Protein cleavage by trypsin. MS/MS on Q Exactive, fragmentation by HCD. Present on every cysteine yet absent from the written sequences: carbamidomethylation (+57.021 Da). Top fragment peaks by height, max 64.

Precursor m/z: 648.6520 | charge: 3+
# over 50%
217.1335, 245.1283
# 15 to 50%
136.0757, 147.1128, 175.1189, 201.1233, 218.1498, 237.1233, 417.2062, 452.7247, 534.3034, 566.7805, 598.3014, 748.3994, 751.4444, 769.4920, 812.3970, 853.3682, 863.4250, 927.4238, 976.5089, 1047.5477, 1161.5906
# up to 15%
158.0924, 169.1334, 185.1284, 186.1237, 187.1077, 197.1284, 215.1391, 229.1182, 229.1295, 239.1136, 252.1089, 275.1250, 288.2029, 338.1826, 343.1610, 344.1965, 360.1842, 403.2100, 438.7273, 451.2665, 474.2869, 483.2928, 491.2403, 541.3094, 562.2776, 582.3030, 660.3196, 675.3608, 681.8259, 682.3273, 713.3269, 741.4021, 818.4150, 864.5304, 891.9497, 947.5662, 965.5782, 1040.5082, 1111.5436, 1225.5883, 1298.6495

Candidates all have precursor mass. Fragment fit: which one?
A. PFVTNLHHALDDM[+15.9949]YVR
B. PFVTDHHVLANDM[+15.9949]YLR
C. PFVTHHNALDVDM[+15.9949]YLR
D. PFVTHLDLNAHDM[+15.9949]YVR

C
Totals of matched b and y ions: 4 for A, 7 for B, 18 for C and 5 for D.

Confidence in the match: 0.99
Identified fragments:
  175.12 y1
  288.20 y2
  451.27 y3
  598.30 y4
  713.33 y5
  812.40 y6
  927.42 y7
  1040.51 y8
  1111.54 y9
  1225.59 y10
  681.83 y11++
  245.13 b2
  344.20 b3
  582.30 b5
  360.18 b6++
  417.21 b7++
  452.72 b8++
  566.78 b10++
  158.09 y1-NH3
  534.30 y4-CH4SO
  748.40 y6-CH4SO
  863.43 y7-CH4SO
  976.51 y8-CH4SO
  1047.55 y9-CH4SO
  1161.59 y10-CH4SO
  1298.65 y11-CH4SO
  217.13 a2
  185.13 internal AL
  201.12 internal VT
  229.12 internal LD
  239.11 internal TH
  252.11 internal HN
  275.13 internal HH
  338.18 internal VTH
  136.08 imm Y
  682.33 y11++ M+1